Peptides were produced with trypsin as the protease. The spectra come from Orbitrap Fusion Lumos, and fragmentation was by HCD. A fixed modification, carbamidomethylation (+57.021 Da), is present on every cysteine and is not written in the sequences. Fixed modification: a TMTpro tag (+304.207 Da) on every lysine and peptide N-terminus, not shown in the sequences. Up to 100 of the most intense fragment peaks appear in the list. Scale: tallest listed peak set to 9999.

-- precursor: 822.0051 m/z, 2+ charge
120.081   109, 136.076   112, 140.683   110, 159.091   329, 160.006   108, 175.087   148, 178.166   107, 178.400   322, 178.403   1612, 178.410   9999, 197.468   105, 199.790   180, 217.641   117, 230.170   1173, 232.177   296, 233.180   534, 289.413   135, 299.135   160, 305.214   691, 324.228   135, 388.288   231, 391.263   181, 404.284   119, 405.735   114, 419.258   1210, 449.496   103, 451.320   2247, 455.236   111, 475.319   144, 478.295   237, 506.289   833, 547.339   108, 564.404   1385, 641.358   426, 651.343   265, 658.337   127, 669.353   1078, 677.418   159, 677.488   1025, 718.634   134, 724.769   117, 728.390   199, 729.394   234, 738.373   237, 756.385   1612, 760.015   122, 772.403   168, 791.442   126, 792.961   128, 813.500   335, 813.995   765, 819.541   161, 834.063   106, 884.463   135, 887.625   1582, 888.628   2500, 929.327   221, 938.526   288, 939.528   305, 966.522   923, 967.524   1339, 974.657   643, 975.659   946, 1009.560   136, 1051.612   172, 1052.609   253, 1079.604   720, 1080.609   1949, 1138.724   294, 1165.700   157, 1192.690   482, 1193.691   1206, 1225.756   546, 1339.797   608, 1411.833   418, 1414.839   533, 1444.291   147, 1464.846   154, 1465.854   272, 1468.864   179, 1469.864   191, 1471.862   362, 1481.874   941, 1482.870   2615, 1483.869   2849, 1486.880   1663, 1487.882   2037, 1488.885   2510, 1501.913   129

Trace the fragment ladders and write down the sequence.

Precursor m/z 822.0051, charge 2+, neutral mass 1641.996 Da.

y-ion ladder, read starting at the C-terminus, from H2O plus a proton (19.018):
y1 451.320: +432.302 = K(+304.21)
y2 564.404: +113.084 = L/I
y3 677.488: +113.084 = L/I
y5 887.625: +210.137 = possibly L/I + P (order not shown)
y6 974.657: +87.032 = S
Gap from the last y ion to MH+: 668.35 = a gap of unknown composition

For the b series, read from the N-terminus and start from a proton (1.007):
b1 419.258: +418.251 = N with the terminal +304.21
b2 506.289: +87.031 = S
b3 669.353: +163.064 = Y
b4 756.385: +87.032 = S
b6 966.522: +210.137 = possibly L/I + P (order not shown)
b7 1079.604: +113.082 = L/I
b8 1192.690: +113.086 = L/I
Last b ion to whole peptide (MH+, less water): 432.30 = K(+304.21)

Reading, N- to C-terminus: NSYS<210.137>LLK (unresolved stretches are given as masses). I and L are not distinguished.

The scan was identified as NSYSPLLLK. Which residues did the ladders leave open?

PL accounts for the 210.137 gap (calc. 210.137).
Whole peptide: calculated 1641.995 Da, measured 1641.996.

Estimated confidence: 99%
Annotated peaks: y1 at 451.320, b4 at 756.385, y5 at 887.625, y2 at 564.404, b1 at 419.258, b3 at 669.353, y3 at 677.488, b6 at 966.522, b2 at 506.289, b7 at 1079.604, cleaved tag at 305.214, y6 at 974.657, b8 at 1192.690, a3 at 641.358, a6 iso1 at 939.528, a6 at 938.526, b3-18 at 651.343, b4-18 at 738.373, a2 at 478.295, a4 at 728.390, a1 at 391.263, a7 at 1051.612, int. PLL at 324.228, imm. Y at 136.076